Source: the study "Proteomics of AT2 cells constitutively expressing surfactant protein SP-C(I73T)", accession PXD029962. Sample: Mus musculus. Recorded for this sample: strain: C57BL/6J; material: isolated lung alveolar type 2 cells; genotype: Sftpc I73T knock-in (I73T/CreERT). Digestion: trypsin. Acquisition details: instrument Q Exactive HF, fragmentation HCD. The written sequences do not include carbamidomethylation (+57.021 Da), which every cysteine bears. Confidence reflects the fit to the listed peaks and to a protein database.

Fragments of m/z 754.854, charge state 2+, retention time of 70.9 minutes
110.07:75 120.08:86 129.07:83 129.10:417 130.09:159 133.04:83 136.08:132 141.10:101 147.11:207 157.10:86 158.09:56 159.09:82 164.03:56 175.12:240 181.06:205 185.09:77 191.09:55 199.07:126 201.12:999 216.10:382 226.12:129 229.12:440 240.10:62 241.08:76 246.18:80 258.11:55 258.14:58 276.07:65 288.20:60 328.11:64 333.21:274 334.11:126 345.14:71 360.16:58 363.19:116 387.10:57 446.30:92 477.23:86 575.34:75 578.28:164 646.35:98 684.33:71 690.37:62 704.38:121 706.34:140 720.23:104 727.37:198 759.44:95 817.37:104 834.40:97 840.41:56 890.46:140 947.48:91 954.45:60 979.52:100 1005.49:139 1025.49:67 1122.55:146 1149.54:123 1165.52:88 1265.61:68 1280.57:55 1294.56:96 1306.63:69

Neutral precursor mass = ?
Subtract 1.00728 from the m/z and multiply the result by 2: 1507.693 Da.

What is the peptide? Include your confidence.
* DIMSDLQQTNSEK | near certain, 99%

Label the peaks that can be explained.
129.10  y1-H2O
130.09  y1-NH3
147.11  y1
201.12  a2
229.12  b2
258.14  y2-H2O
334.11  internal MSD
360.16  b3
363.19  y3
477.23  y4
578.28  y5
706.34  y6
817.37  y7-NH3
834.40  y7
947.48  y8
1149.54  y10
1280.57  y11

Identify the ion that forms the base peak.
m/z 201.12 is due to a2, that is, the first 2 residues (DI), charge 1+, minus CO.